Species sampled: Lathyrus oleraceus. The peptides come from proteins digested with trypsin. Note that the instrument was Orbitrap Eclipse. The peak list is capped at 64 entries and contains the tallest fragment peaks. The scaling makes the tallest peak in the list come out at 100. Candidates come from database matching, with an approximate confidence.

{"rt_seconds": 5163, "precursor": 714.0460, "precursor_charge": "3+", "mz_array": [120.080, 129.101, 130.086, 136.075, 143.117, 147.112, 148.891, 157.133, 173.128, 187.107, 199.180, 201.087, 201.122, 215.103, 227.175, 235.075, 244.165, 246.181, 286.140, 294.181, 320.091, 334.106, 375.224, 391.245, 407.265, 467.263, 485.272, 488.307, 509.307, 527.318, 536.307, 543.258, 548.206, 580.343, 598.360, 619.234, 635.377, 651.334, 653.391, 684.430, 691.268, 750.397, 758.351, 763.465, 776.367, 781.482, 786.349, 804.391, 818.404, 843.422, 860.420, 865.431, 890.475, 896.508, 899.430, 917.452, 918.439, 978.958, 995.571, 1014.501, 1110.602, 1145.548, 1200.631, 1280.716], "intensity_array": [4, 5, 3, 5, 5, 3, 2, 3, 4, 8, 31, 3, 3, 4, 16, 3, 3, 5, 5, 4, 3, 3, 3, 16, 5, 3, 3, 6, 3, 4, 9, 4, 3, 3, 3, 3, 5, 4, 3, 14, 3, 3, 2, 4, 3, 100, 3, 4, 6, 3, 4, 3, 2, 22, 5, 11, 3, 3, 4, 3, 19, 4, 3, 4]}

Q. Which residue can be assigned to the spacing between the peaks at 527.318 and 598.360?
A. The gap is 71.042, which matches alanine (A), residue mass 71.037.

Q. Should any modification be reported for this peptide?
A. Yes, the peptide bears deamidation on N8 and oxidation on M9.

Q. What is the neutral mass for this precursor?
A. With 1.00728 as the proton mass, (m/z − 1.00728) × 3 = 2139.116 Da.

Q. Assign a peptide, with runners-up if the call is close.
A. IIAGTAAN[Deamidated]M[Oxidation]GIDVDPPVLEVK - secure, 99%

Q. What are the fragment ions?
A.
  129.101 y1-H2O
  130.086 y1-NH3
  147.112 y1
  187.107 int(DV-CO)
  199.180 a2
  215.103 int(DV)
  227.175 b2
  246.181 y2
  286.140 int(GID)
  294.181 int(PPV)
  320.091 int(N[Deamidated]M[Oxidation]G)
  334.106 int(AN[Deamidated]M[Oxidation])
  375.224 y3
  391.245 y7++
  407.265 int(PPVL)
  488.307 y4
  509.307 b6-H2O
  527.318 b6
  536.307 int(PPVLE)
  580.343 b7-H2O
  598.360 b7
  635.377 int(PPVLEV)
  684.430 y6
  763.465 y7-H2O
  781.482 y7
  860.420 b9
  896.508 y8
  899.430 b10-H2O
  995.571 y9
  1110.602 y10
  1145.548 b12
  1280.716 y12

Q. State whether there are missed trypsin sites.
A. No site was missed.

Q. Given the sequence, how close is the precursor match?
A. Against the calculated m/z of 714.0451, the error is +1.3 ppm.

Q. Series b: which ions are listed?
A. b2, b6, b7, b9 and b12.